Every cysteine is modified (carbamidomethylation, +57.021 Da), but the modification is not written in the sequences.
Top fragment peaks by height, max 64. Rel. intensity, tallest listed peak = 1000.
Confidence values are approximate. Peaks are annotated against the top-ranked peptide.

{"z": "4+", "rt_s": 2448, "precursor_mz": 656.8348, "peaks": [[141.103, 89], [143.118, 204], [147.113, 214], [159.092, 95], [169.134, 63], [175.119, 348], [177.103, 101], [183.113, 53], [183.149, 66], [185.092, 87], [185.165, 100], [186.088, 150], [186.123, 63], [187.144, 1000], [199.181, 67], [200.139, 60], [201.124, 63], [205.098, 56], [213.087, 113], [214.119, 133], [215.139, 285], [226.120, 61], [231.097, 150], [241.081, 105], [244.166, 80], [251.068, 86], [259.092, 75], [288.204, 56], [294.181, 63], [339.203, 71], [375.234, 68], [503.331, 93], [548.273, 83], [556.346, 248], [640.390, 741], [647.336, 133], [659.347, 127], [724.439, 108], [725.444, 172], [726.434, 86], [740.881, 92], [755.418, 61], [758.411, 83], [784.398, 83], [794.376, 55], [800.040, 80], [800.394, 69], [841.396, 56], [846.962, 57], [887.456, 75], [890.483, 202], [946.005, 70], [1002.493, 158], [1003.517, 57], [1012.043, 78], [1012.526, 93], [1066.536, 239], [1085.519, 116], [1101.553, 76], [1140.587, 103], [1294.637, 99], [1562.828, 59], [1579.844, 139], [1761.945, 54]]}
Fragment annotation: y1+ at 175.119 | internal SI-H2O at 183.113 | a2+ at 187.144 | internal SI at 201.124 | internal ET-H2O at 213.087 | b2+ at 215.139 | internal ET at 231.097 | internal EE-H2O at 241.081 | internal EE at 259.092 | y2+ at 288.204 | y3+ at 375.234 | y4+ at 503.331 | y5+ at 640.390 | y6+ at 755.418 | y14++ at 846.962 | y15++ at 890.483 | y16-NH3++ at 946.005 | y17-NH3++ at 1003.517 | y17++ at 1012.043 | y13-NH3+ at 1562.828 | y13+ at 1579.844 | y15-H2O+ at 1761.945
Match: TLEEEDQSIVRPLETEN[+0.9840]HKSLR (confident, 98%)
Modified residues: deamidation on N17
Molecular formula: C110H182N32O42
Share of listed intensity explained: 47%
Protein match: Nestin (NES, P48681)
Protein positions: 724-745
Organism: Homo sapiens
Order not fixed by the main ion series: T1-L2, D6-Q7, V10-E16

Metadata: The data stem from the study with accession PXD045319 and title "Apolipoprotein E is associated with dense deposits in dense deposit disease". Sample origin: Homo sapiens. The sample: material: laser-microdissected glomeruli (FFPE kidney biopsy); clinical group: C3 glomerulonephritis. Digestion enzyme: trypsin.